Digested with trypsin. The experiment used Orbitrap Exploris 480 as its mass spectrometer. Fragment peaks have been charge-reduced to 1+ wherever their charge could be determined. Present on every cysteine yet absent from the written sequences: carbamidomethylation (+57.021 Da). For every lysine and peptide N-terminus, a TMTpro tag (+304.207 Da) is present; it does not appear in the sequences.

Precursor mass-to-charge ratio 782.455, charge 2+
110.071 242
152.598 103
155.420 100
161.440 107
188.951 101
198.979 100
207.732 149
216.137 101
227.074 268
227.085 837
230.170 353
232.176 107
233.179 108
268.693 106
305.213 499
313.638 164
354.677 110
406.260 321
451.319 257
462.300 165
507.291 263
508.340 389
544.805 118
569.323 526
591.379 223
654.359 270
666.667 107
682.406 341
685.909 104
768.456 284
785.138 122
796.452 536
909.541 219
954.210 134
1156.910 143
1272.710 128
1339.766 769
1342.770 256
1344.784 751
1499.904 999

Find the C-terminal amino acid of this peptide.
Lysine, i.e. K.

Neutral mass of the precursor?
First m/z − 1.00728, then × 2: 1562.895 Da.

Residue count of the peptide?
Residues: 8.

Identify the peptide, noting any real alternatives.
TYLNLM[Oxidation]GK (prob. 99%)

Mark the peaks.
| m/z | ion |
|---|---|
| 451.319 | y1 |
| 508.340 | y2 |
| 768.456 | y4 |
| 406.260 | b1 |
| 569.323 | b2 |
| 682.406 | b3 |
| 796.452 | b4 |
| 909.541 | b5 |
| 591.379 | y3-CH4SO |
| 305.213 | tag ion |

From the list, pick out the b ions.
b1, b2, b3, b4 and b5.

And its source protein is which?
Plakophilin-1 (Pkp1, D3ZY51), residues 531 to 538.